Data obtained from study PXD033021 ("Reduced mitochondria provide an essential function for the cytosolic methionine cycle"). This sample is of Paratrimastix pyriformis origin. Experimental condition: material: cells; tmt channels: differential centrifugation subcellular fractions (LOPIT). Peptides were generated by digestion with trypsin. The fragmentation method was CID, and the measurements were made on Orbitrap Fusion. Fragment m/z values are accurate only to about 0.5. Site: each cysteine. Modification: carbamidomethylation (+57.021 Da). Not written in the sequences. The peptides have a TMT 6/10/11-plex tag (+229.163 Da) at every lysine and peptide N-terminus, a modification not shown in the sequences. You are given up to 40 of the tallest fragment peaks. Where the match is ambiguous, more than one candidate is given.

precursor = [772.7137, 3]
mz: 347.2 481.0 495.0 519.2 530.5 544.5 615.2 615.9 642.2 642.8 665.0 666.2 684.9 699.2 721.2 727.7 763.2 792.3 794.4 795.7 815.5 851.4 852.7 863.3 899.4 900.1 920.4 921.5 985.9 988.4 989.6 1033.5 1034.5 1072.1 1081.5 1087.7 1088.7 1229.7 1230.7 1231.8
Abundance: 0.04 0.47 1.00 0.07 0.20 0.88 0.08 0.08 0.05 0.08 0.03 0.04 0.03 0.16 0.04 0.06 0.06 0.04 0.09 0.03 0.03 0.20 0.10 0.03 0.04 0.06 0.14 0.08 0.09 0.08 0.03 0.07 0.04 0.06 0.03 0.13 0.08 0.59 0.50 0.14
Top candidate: MYAAQGHVPVLGAASDGDGDR (99%)
PTMs: only the fixed ones; Elemental formula: C95[13C]4H155N28[15N]O33S; Mass error: +1.1 ppm; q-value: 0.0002; Organism: Paratrimastix pyriformis; Observed mass: 2315.119 Da; Residues whose order the peaks leave open: M1-A4, P9-V10, S15-D16, G17-D18, G19-R21
Assigned peaks:
347.2 → y3
495.0 → b7(2+)
519.2 → y5
544.5 → b8(2+)
615.2 → y13(2+)
642.8 → b10(2+)
665.0 → y14(2+)
666.2 → b4
699.2 → b11(2+)
721.2 → y7
727.7 → b12(2+)
763.2 → b13(2+)
792.3 → y8
794.4 → b5
851.4 → b6
852.7 → y18-H2O(2+)
863.3 → y9
899.4 → b16(2+)
920.4 → y10
921.5 → y10+i
985.9 → b18(2+)
988.4 → b7
1033.5 → y11
1034.5 → y11+i
1087.7 → b8
1088.7 → b8+i
1229.7 → y13
1230.7 → y13+i